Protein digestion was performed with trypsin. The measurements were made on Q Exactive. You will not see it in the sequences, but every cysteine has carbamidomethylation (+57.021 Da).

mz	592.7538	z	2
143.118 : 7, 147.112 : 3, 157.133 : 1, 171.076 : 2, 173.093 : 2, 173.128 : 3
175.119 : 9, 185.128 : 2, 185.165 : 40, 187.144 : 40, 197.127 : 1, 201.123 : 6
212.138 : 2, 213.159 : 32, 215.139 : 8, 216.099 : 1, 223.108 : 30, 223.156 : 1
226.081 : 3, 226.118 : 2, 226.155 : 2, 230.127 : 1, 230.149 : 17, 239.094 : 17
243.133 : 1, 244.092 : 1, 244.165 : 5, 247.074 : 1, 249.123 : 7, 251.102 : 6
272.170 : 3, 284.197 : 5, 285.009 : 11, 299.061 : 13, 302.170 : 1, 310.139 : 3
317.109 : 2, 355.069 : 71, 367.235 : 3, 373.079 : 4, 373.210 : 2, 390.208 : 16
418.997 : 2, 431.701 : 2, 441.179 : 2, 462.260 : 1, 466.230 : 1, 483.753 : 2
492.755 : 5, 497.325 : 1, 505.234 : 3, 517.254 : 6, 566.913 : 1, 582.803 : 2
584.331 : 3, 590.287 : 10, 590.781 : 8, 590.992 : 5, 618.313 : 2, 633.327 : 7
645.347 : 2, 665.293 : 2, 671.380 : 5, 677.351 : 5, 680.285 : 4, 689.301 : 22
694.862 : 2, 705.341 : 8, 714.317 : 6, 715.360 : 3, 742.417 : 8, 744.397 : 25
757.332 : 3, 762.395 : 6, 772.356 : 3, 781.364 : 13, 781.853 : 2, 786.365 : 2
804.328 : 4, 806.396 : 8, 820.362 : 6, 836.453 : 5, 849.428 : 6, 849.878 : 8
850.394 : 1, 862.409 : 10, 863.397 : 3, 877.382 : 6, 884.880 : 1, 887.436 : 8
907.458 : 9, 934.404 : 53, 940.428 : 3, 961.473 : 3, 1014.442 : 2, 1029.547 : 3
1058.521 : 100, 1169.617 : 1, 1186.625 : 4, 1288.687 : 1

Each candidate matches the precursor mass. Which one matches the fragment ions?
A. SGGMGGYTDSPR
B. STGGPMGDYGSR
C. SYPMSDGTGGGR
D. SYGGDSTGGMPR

Select D (SYGGDSTGGMPR).

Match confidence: 99%
Peak assignments: 934.40: y_10+, 223.11: a_2+, 175.12: y_1+, 705.34: y_7+, 877.38: y_9+, 517.25: y_5+, 820.36: y_8+, 251.10: b_2+, 272.17: y_2+